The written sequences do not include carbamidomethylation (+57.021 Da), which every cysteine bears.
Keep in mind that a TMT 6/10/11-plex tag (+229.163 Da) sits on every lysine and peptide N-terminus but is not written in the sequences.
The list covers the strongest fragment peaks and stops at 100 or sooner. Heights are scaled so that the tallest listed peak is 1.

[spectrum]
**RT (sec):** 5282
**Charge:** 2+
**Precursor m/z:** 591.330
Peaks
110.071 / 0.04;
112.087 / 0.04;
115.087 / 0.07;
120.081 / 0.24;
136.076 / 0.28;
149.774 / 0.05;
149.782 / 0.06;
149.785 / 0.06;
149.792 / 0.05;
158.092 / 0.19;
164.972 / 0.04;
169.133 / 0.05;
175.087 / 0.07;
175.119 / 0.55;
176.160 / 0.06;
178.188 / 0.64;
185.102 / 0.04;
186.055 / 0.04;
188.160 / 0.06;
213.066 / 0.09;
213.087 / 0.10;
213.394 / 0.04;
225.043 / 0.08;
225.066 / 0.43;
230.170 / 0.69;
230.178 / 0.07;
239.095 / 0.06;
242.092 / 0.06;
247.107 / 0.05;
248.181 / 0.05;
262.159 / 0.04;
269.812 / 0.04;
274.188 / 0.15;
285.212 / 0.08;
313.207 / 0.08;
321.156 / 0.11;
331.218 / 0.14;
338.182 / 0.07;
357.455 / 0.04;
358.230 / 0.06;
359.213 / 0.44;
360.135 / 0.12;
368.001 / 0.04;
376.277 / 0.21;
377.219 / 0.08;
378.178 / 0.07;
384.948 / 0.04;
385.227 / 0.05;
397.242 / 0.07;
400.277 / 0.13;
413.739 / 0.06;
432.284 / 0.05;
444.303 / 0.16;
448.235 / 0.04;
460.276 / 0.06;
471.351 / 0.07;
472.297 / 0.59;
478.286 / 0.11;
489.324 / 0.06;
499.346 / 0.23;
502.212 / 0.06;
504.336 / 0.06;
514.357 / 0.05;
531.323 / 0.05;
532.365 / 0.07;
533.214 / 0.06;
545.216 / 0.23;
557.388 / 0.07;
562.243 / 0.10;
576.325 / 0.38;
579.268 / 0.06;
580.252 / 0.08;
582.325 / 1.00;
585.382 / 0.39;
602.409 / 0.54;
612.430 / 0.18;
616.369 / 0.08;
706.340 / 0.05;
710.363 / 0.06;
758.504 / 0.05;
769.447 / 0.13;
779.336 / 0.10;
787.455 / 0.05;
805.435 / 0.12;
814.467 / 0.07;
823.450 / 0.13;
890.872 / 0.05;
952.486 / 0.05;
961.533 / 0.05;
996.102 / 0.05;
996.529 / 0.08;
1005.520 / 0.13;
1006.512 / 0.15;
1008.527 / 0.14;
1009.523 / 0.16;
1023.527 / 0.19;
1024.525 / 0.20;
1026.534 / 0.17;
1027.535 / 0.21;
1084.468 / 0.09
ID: ELLW[Oxidation]GYR, 90%
Modified residues: oxidation on W4; Chemical formula: C53[13C]4H85N12[15N]O14; Intensity explained: 38%; Bond coverage: 6 of 6; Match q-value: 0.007; Neutral mass: 1180.645 Da; Residues the ladder does not order: none
Peaks accounted for: 175.119 (y1) | 338.182 (y2) | 710.363 (y5) | 823.450 (y6) | 359.213 (b1) | 472.297 (b2) | 585.382 (b3) | 787.455 (b4) | 158.092 (y1-NH3) | 321.156 (y2-NH3) | 378.178 (y3-NH3) | 579.268 (y4-H2O) | 580.252 (y4-NH3) | 769.447 (b4-H2O) | 331.218 (a1) | 444.303 (a2) | 557.388 (a3) | 582.325 (precursor-H2O++) | 112.087 (immonium R-NH3) | 136.076 (immonium Y) | 230.170 (intact tag)

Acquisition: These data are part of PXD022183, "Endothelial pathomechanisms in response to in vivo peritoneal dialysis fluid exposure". The sample originates from Homo sapiens. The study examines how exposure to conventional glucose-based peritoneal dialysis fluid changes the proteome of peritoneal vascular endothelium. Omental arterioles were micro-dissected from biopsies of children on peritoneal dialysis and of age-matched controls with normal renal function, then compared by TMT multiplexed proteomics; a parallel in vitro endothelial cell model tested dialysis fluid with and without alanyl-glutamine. Digestion: trypsin. Spectra from Q Exactive, fragmentation method HCD.